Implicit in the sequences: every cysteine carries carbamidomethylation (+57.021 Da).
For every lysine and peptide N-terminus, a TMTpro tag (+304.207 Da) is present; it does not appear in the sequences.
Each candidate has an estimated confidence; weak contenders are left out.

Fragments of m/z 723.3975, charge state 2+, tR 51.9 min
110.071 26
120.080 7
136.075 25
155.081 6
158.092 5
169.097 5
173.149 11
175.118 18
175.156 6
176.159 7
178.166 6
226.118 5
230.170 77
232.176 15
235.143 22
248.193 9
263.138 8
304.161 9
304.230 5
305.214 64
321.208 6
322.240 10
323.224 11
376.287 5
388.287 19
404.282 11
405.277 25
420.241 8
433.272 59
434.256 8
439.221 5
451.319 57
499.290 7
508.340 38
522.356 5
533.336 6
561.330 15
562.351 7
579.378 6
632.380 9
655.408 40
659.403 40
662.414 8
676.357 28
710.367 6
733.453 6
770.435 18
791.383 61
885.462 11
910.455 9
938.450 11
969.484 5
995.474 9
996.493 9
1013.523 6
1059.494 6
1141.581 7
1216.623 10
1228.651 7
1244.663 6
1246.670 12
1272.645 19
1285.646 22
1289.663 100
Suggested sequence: QQDDFGK
Probability: 0.99
Not ruled out: none in contention
Molecular formula: C51[13C]14H102N12[15N]4O20; Monoisotopic mass: 1444.7807 Da; Precursor mass error: -0.2 ppm; Share of listed intensity explained: 43%; Bond coverage: 6 of 6; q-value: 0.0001; Order not fixed by the main ion series: none
Interpreted peaks: 451.319 is y1+; 508.340 is y2+; 655.408 is y3+; 770.435 is y4+; 885.462 is y5+; 1013.523 is y6+; 433.272 is b1+; 561.330 is b2+; 676.357 is b3+; 791.383 is b4+; 938.450 is b5+; 995.474 is b6+; 996.493 is y6-NH3+; 405.277 is a1+; 533.336 is a2+; 910.455 is a5+; 120.080 is immonium F; 305.214 is intact tag

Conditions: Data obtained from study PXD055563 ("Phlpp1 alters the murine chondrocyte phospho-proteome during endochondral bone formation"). Species sampled: Mus musculus. Sample details: material: chondrocytes; extract: total protein (unenriched); fraction: 10. Proteins were digested with trypsin. Instrument = Orbitrap Fusion Lumos.